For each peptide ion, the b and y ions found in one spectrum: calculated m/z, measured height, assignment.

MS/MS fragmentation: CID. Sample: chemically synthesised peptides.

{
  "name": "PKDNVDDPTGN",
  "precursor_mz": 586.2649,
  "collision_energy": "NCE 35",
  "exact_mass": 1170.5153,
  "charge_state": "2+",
  "ms2": [[190.082, 2.0, "y2"], [226.155, 2.0, "b2"], [291.130, 2.0, "y3"], [341.182, 2.0, "b3"], [388.183, 75.0, "y4"], [392.677, 1.0, "b7^2+"], [455.225, 7.0, "b4"], [491.727, 7.0, "b9^2+"], [503.210, 32.0, "y5"], [520.238, 20.0, "b10^2+"], [537.739, 12.0, "y10^2+"], [554.293, 39.0, "b5"], [618.237, 15.0, "y6"], [669.320, 40.0, "b6"], [717.305, 5.0, "y7"], [784.347, 100.0, "b7"], [881.400, 5.0, "b8"], [946.375, 2.0, "y9"], [982.448, 15.0, "b9"], [1039.469, 11.0, "b10"]]
}

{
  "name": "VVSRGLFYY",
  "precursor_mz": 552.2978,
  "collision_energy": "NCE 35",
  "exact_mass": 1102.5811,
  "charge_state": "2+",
  "ms2": [[182.081, 30.0, "y1"], [199.144, 10.0, "b2"], [345.145, 74.0, "y2"], [442.277, 6.0, "b4"], [453.229, 13.0, "y7^2+"], [461.761, 43.0, "b8^2+"], [492.213, 27.0, "y3"], [499.299, 2.0, "b5"], [502.764, 3.0, "y8^2+"], [605.297, 1.0, "y4"], [612.383, 47.0, "b6"], [662.318, 2.0, "y5"], [759.451, 95.0, "b7"], [818.420, 2.0, "y6"], [905.452, 59.0, "y7"], [922.515, 100.0, "b8"]]
}

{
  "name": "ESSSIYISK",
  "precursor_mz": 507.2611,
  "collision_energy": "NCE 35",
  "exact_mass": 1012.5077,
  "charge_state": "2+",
  "ms2": [[147.113, 2.4, "y1"], [217.082, 6.1, "b2"], [234.145, 100.0, "y2"], [304.114, 2.4, "b3"], [347.229, 53.7, "y3"], [355.708, 2.4, "y6^2+"], [399.224, 13.4, "y7^2+"], [442.740, 1.2, "y8^2+"], [623.376, 31.7, "y5"], [710.408, 15.9, "y6"], [780.377, 4.9, "b7"], [797.440, 15.9, "y7"], [867.409, 2.4, "b8"]]
}